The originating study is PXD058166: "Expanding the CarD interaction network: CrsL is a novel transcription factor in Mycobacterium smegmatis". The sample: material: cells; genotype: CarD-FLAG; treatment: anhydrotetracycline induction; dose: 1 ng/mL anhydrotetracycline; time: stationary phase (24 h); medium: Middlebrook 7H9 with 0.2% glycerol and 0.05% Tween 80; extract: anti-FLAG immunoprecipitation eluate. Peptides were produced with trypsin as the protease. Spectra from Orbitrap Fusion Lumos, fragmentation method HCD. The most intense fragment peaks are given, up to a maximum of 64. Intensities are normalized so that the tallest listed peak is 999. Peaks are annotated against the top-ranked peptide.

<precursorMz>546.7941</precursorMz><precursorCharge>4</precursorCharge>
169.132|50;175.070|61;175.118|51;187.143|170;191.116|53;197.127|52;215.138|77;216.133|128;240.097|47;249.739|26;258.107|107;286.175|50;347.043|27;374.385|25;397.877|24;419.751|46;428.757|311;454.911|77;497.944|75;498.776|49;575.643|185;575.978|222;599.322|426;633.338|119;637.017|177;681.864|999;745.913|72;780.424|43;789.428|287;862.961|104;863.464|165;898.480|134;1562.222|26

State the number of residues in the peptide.
It has 19 residues.

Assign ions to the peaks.
y1 +R = 175.12, y7++ = 428.76, y7+++ = 286.18, y10++ +FFD = 633.34, y11++ +P = 681.86, y11+++ = 454.91, y12++ +K = 745.91, y13++ +S = 789.43, y14++ +F = 862.96, y14+++ = 575.64, y15++ +A = 898.48, y15+++ = 599.32, y16+++ +L = 637.02, b2 +SS = 175.07, y13-H2O++ = 780.42, b3-H2O = 258.11, int TL-CO = 187.14, int TL-H2O = 197.13, int TL = 215.14, int SK = 216.13, y14+++ 13C = 575.98, y14++ 13C = 863.46

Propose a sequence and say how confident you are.
SSTLAFSKPFFDQGLLNRR, probability 0.99

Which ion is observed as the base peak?
m/z: 681.864 | Ion: y11++ | Description: the last 11 residues (PFFDQGLLNRR), charge 2+

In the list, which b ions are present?
b2.

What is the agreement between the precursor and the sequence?
Error -0.7 ppm vs. calculated m/z 546.7945.